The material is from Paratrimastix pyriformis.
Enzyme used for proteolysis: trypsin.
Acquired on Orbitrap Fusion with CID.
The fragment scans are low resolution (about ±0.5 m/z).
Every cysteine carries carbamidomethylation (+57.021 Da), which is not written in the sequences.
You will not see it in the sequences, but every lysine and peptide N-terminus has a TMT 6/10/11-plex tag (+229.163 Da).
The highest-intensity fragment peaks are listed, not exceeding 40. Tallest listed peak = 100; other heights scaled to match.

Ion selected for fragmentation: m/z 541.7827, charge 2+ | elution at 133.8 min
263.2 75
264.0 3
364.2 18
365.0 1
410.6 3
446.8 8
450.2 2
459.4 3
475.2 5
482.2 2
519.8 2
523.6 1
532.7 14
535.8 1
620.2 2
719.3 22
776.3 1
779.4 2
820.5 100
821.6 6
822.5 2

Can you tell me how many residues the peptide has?
Its length is 7 residues.

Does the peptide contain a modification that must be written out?
No.

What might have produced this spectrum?
VCMVTPF
Confidence: high

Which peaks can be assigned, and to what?
b5 820.5, y2 263.2, b4 719.3, y3 364.2, precursor-H2O++ 532.7, b5 isotope 821.6, y3 isotope 365.0

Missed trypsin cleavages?
No missed sites.

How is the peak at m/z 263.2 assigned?
The peak at m/z 263.2 is assigned to y2, which represents the last 2 residues (PF), charge 1+.